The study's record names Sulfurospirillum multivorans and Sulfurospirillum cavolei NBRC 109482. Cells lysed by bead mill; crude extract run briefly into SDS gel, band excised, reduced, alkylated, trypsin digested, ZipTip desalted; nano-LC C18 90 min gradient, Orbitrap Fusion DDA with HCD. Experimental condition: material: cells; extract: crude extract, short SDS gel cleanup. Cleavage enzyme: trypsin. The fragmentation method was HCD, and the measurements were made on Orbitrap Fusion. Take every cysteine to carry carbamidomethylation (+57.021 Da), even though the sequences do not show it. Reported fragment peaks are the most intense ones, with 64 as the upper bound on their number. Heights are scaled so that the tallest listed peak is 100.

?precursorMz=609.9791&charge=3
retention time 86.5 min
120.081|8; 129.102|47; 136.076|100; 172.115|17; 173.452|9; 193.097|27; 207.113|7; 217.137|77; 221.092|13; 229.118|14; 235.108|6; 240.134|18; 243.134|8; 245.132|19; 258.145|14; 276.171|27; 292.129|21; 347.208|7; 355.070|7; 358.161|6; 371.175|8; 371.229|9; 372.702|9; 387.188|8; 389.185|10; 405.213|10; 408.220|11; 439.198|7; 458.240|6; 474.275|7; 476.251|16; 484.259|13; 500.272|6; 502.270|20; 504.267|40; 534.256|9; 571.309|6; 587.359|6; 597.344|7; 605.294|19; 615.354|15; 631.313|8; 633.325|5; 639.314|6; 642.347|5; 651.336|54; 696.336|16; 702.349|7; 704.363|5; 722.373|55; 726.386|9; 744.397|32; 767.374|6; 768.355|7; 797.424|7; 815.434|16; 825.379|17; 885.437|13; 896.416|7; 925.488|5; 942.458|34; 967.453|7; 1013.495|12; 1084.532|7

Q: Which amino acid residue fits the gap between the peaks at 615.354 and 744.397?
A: The interval measures 129.043 and matches glutamate (E), residue mass 129.043.

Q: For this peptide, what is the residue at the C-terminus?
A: It is valine (V).

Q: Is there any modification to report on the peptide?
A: Negative.

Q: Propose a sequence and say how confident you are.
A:
  MIGSLLEAAGYAFKEEV (prob. 0.99)

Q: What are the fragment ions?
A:
immonium F: 120.081
immonium Y: 136.076
GY-CO internal: 193.097
YA-CO internal: 207.113
a2: 217.137
GY internal: 221.092
y2-H2O: 229.118
YA internal: 235.108
KE-H2O internal: 240.134
LE internal: 243.134
b2: 245.132
KE internal: 258.145
FK internal: 276.171
AGY internal: 292.129
AFK internal: 347.208
y3-H2O: 358.161
b4-H2O: 371.175
IGSL internal: 371.229
KEE internal: 387.188
b4: 389.185
FKE internal: 405.213
GYAF internal: 439.198
a5: 474.275
AFKE internal: 476.251
b5-H2O: 484.259
b5: 502.270
y4: 504.267
y10-NH3²⁺: 534.256
a6: 587.359
b6-H2O: 597.344
b6: 615.354
y5-H2O: 633.325
y5: 651.336
y6-H2O: 704.363
y6: 722.373
b7-H2O: 726.386
b7: 744.397
b8-H2O: 797.424
b8: 815.434
y7: 885.437
b10-H2O: 925.488
y8: 942.458
y9: 1013.495
y10: 1084.532

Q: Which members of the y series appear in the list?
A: y4, y5, y6, y7, y8, y9 and y10.